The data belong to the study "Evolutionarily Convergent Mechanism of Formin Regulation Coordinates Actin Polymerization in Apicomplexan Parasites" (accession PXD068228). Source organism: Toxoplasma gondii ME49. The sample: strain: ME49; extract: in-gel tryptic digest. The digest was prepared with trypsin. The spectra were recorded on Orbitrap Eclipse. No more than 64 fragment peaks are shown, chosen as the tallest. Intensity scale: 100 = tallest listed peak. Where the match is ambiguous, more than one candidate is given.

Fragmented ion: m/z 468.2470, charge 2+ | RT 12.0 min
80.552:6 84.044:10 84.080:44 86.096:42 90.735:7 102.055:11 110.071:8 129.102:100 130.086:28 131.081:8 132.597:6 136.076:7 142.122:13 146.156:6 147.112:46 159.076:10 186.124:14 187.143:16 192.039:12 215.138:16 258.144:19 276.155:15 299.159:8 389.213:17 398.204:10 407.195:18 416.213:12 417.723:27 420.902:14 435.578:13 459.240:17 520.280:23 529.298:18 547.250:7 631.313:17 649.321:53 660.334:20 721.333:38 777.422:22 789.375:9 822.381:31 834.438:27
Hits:
1. TGKEIMEK	0.99
Mods: none
Mass error: +0.1 ppm
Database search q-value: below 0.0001
From protein: Uncharacterized protein (TGME49_240060, A0A125YYK6)
Residues: 390-397
Species: Toxoplasma gondii
Interpreted peaks: 84.044 imm. E-H2O | 84.080 imm. K-NH3 | 86.096 imm. L/I | 102.055 imm. E | 129.102 y1-H2O | 130.086 y1-NH3 | 131.081 a2 | 147.112 y1 | 159.076 b2 | 186.124 int(GK) | 258.144 y2-H2O | 276.155 y2 | 389.213 y6(2+) | 398.204 b4-H2O | 407.195 y3 | 416.213 b4 | 417.723 y7(2+) | 459.240 precursor-H2O(2+) | 520.280 y4 | 529.298 b5 | 631.313 y5-H2O | 649.321 y5 | 660.334 b6 | 777.422 y6 | 789.375 b7 | 834.438 y7